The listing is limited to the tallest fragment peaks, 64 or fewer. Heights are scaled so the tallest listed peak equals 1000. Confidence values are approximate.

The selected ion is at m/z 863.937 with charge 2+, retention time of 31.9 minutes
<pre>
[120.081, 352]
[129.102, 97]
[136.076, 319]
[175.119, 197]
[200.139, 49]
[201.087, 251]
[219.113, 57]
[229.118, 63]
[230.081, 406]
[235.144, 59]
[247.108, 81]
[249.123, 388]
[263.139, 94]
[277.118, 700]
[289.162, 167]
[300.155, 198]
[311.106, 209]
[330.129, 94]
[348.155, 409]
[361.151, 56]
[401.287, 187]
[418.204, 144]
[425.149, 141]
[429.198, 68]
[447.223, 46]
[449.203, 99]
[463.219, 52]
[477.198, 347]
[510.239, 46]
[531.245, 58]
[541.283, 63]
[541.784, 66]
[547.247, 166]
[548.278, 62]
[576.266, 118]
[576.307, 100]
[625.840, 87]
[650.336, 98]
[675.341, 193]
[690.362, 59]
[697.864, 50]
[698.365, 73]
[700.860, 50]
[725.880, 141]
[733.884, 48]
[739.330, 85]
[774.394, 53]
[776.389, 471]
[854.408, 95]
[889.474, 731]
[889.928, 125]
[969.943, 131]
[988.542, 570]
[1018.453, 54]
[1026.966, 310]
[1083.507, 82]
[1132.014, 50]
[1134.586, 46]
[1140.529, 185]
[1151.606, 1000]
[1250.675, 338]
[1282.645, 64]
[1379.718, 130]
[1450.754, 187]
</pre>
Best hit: FEAEVYVLTKEEGGR - near certain, 99%
Intensity explained: 73% | Backbone bonds with an ion: 12 of 14 | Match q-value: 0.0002 | Species: Tepidimicrobium xylanilyticum | Observed mass: 1725.859 Da | Residues whose order the peaks leave open: F1-E2
Annotation: y1 at 175.119, y3 at 289.162, y4 at 418.204, y5 at 547.247, y6 at 675.341, y7 at 776.389, y8 at 889.474, y9 at 988.542, y10 at 1151.606, y10 2+ at 576.307, y11 at 1250.675, y11 2+ at 625.840, y12 at 1379.718, y12 2+ at 690.362, y13 at 1450.754, y13 2+ at 725.880, b2 at 277.118, b3 at 348.155, b4 at 477.198, b5 at 576.266, b6 at 739.330, y10-NH3 at 1134.586, a2 at 249.123, a4 at 449.203, internal EA at 201.087, internal EV at 229.118, internal VY-CO at 235.144, internal VY at 263.139, internal AEV at 300.155, internal EAE at 330.129, internal EAEV at 429.198, internal AEVY at 463.219, immonium F at 120.081, immonium Y at 136.076

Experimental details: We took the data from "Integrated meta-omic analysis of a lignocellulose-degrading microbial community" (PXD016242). Experimental condition: organism: SEM1b microbial consortium (Ruminiclostridium thermocellum, Coprothermobacter proteolyticus, Methanothermobacter thermautotrophicus and others); material: cells from culture; medium: spruce cellulose medium; time: 23 h. Proteins were cut into peptides with trypsin. Which instrument and fragmentation? Q Exactive and HCD.